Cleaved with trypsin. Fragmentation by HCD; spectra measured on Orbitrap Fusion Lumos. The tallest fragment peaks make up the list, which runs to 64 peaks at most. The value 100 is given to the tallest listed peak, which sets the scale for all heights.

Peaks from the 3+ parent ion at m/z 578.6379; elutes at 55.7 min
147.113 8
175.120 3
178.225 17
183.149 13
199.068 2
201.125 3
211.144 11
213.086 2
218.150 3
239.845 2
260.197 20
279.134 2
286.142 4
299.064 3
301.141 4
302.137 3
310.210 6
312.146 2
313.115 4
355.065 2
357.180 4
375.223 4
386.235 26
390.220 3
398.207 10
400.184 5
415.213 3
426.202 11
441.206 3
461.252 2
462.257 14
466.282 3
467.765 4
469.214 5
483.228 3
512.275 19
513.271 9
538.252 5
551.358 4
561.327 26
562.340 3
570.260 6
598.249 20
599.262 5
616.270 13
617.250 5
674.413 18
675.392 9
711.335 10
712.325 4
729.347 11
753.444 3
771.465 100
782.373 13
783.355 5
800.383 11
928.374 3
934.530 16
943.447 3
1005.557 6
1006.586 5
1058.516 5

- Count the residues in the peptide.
  A total of 17 residues.

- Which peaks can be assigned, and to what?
  147.113 y1 +K; 260.197 y2 +L; 375.223 y3 +D; 462.257 y4 +S; 561.327 y5 +V; 674.413 y6 +L; 771.465 y7 +P; 386.235 y7²⁺; 934.530 y8 +Y; 467.765 y8²⁺; 1005.557 y9 +A; 729.347 b8; 800.383 b9 +A; 753.444 y7-H2O; 199.068 b2-H2O; 313.115 b4-H2O; 426.202 b5-H2O; 483.228 b6-H2O; 598.249 b7-H2O; 711.335 b8-H2O; 782.373 b9-H2O; 183.149 internal-PL-CO; 211.144 internal-PL; 286.142 internal-LGD; 302.137 internal-VSD; 357.180 internal-GDLA; 512.275 internal-PLVSD

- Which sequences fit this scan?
  ESGGLGDLAYPLVSDLK
Est. probability: 0.99
Could also be: none close

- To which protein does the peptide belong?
  Putative peroxiredoxin ycf42 (ORF199, M9PQP2), residues 94 to 110.

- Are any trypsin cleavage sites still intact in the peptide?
  None.